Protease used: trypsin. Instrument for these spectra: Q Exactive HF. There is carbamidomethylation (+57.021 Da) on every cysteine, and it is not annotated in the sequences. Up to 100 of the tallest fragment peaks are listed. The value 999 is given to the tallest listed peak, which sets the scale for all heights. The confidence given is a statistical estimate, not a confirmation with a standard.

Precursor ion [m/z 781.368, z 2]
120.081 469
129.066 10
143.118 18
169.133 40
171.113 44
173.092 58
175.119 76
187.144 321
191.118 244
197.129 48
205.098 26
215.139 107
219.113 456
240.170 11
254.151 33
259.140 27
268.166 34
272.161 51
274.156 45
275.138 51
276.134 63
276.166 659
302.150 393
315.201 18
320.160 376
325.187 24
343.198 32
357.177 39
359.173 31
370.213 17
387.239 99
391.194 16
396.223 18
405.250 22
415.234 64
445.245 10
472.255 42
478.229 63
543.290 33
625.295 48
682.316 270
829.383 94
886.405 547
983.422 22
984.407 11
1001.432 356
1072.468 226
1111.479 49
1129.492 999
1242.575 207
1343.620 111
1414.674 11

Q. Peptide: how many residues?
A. 15 amino acid residues.

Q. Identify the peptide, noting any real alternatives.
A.
- FATLGADGFGFSDTR (almost certain)

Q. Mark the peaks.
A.
m/z 120.081: immonium F
m/z 129.066: GA internal
m/z 143.118: LG-CO internal
m/z 171.113: LG internal
m/z 173.092: AT internal
m/z 175.119: y1
m/z 187.144: TL-CO internal
m/z 191.118: a2
m/z 197.129: TL-H2O internal
m/z 205.098: GF internal
m/z 215.139: TL internal
m/z 219.113: b2
m/z 254.151: TLG-H2O internal
m/z 259.140: y2-NH3
m/z 272.161: TLG internal
m/z 276.166: y2
m/z 302.150: b3-H2O
m/z 320.160: b3
m/z 343.198: ATLG internal
m/z 357.177: LGAD internal
m/z 391.194: y3
m/z 415.234: b4-H2O
m/z 472.255: b5-H2O
m/z 478.229: y4
m/z 543.290: b6-H2O
m/z 625.295: y5
m/z 682.316: y6
m/z 829.383: y7
m/z 886.405: y8
m/z 983.422: y9-H2O
m/z 984.407: y9-NH3
m/z 1001.432: y9
m/z 1072.468: y10
m/z 1111.479: y11-H2O
m/z 1129.492: y11
m/z 1242.575: y12
m/z 1343.620: y13